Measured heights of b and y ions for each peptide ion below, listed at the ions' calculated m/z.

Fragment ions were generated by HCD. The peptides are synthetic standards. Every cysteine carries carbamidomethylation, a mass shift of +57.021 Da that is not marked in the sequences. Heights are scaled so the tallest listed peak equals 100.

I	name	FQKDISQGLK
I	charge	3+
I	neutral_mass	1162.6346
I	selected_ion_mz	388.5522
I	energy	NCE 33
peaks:
147.113:91% = y1
260.132:7% = b4 2+
260.197:20% = y2
276.134:30% = b2
317.218:80% = y3
404.229:6% = b3
444.761:12% = y8 2+
445.277:27% = y4
509.272:2% = b9 2+
519.256:47% = b4
532.309:100% = y5
632.340:8% = b5
645.393:25% = y6
760.420:59% = y7
888.515:3% = y8

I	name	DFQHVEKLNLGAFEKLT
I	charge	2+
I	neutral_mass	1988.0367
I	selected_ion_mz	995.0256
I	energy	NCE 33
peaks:
233.150:5% = y2
263.103:17% = b2
361.245:43% = y3
391.161:15% = b3
490.287:13% = y4
528.220:100% = b4
556.280:3% = b9 2+
612.822:3% = b10 2+
627.289:73% = b5
637.356:9% = y5
641.333:6% = b11 2+
676.852:16% = b12 2+
708.393:6% = y6
731.419:5% = y13 2+
750.386:10% = b13 2+
756.331:48% = b6
765.414:9% = y7
799.949:13% = y14 2+
814.907:25% = b14 2+
863.978:3% = y15 2+
878.498:9% = y8
878.954:29% = b15 2+
884.426:16% = b7
935.497:52% = b16 2+
937.512:6% = y16 2+
992.541:10% = y9
997.510:15% = b8
1105.625:6% = y10
1111.553:17% = b9
1224.637:14% = b10
1233.720:5% = y11
1281.659:5% = b11
1352.696:9% = b12
1362.763:10% = y12
1461.831:4% = y13

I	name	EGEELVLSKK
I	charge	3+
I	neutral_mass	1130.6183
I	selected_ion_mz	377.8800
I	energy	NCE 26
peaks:
147.113:10% = y1
181.624:4% = y3 2+
187.071:8% = b2
238.166:24% = y4 2+
275.208:9% = y2
287.700:18% = y5 2+
316.114:6% = b3
344.242:17% = y6 2+
362.240:50% = y3
408.763:10% = y7 2+
445.157:5% = b4
473.284:3% = y8 2+
475.324:100% = y4
501.795:10% = y9 2+
558.241:5% = b5
574.392:27% = y5
687.476:6% = y6
816.519:2% = y7

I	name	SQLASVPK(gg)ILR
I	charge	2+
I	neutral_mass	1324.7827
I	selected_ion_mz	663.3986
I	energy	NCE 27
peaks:
175.119:5% = y1
216.098:65% = b2
288.203:4% = y2
329.182:34% = b3
370.742:5% = y5 2+
400.219:13% = b4
401.287:3% = y3
463.793:1% = y7 2+
487.251:5% = b5
555.853:11% = y9 2+
586.320:5% = b6
643.425:1% = y4
740.478:100% = y5
839.546:18% = y6
926.578:62% = y7
997.615:64% = y8
1110.699:44% = y9

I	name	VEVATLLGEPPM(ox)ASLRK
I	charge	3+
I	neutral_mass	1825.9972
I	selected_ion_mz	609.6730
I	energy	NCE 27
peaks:
147.113:1% = y1
229.118:82% = b2
303.214:2% = y2
328.187:20% = b3
399.224:4% = b4
409.731:3% = y7 2+
458.258:100% = y8 2+
500.271:9% = b5
503.330:2% = y4
522.779:3% = y9 2+
551.290:38% = y10 2+
574.367:2% = y5
607.832:50% = y11 2+
613.356:6% = b6
664.374:25% = y12 2+
714.898:41% = y13 2+
721.403:3% = y6
726.440:3% = b7
750.416:51% = y14 2+
783.461:1% = b8
799.950:69% = y15 2+
818.455:9% = y7
864.472:16% = y16 2+
915.508:51% = y8
1044.551:4% = y9
1101.572:24% = y10
1214.656:7% = y11

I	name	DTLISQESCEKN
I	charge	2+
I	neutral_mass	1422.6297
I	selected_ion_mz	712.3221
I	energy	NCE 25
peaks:
133.061:5% = y1
217.082:14% = b2
261.156:12% = y2
330.166:55% = b3
390.198:5% = y3
443.250:27% = b4
491.201:2% = y8 2+
530.282:6% = b5
547.743:8% = y9 2+
550.229:8% = y4
604.285:11% = y10 2+
637.261:17% = y5
658.341:2% = b6
766.304:15% = y6
787.383:6% = b7
874.415:2% = b8
894.362:13% = y7
981.394:100% = y8
1094.478:26% = y9
1163.489:2% = b10
1207.562:4% = y10

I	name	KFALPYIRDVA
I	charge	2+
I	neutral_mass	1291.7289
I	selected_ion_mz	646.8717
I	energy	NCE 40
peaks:
276.171:5% = b2
287.171:1% = y5 2+
347.208:7% = b3
417.229:2% = y7 2+
460.251:3% = y4
460.292:4% = b4
573.336:7% = y5
736.399:6% = y6
833.452:100% = y7
946.536:17% = y8
1017.573:35% = y9
1164.641:21% = y10

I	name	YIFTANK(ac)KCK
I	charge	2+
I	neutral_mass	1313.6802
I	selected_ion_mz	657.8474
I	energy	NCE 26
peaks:
147.113:4% = y1
277.155:46% = b2
307.143:10% = y2
395.716:3% = y6 2+
424.223:7% = b3
435.238:6% = y3
446.239:9% = y7 2+
519.774:100% = y8 2+
525.271:3% = b4
576.316:16% = y9 2+
605.344:5% = y4
719.387:16% = y5
790.424:22% = y6
880.456:1% = b7
891.472:39% = y7
1008.551:1% = b8
1038.540:88% = y8
1151.624:1% = y9
1168.582:3% = b9

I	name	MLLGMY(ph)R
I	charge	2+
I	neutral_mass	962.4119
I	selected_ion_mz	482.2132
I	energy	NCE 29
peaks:
175.119:7% = y1
245.132:32% = b2
358.216:1% = b3
360.151:8% = y5 2+
416.693:1% = y6 2+
418.149:3% = y2
549.189:8% = y3
606.211:72% = y4
719.295:100% = y5
832.379:17% = y6

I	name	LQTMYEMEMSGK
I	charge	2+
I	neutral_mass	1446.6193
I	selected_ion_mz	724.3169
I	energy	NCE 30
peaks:
147.113:6% = y1
204.134:13% = y2
242.150:94% = b2
291.166:31% = y3
343.198:32% = b3
422.207:36% = y4
551.249:26% = y5
682.290:39% = y6
811.332:39% = y7
974.396:65% = y8
1105.436:37% = y9
1206.484:100% = y10

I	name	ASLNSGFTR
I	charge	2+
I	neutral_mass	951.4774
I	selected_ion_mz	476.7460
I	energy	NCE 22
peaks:
159.076:34% = b2
175.119:6% = y1
272.160:9% = b3
276.167:9% = y2
341.169:6% = y6 2+
386.203:16% = b4
397.711:71% = y7 2+
423.235:9% = y3
441.227:24% = y8 2+
473.235:10% = b5
480.257:48% = y4
567.289:61% = y5
681.331:100% = y6
778.373:3% = b8
794.416:31% = y7
881.448:5% = y8

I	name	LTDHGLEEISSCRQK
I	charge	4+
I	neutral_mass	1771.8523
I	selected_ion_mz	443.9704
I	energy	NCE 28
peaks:
147.113:4% = y1
215.139:6% = b2
296.155:2% = y4 2+
339.671:5% = y5 2+
383.187:23% = y6 2+
383.690:8% = b7 2+
431.272:2% = y3
439.729:17% = y7 2+
481.905:46% = y12 3+
504.251:11% = y8 2+
504.753:4% = b9 2+
520.247:22% = y13 3+
548.269:22% = b10 2+
553.930:100% = y14 3+
568.772:12% = y9 2+
591.303:5% = y4
625.314:5% = y10 2+
637.330:3% = b6
653.825:31% = y11 2+
678.335:14% = y5
722.354:12% = y12 2+
765.367:30% = y6
766.373:13% = b7
779.868:2% = y13 2+
878.451:4% = y7
895.416:6% = b8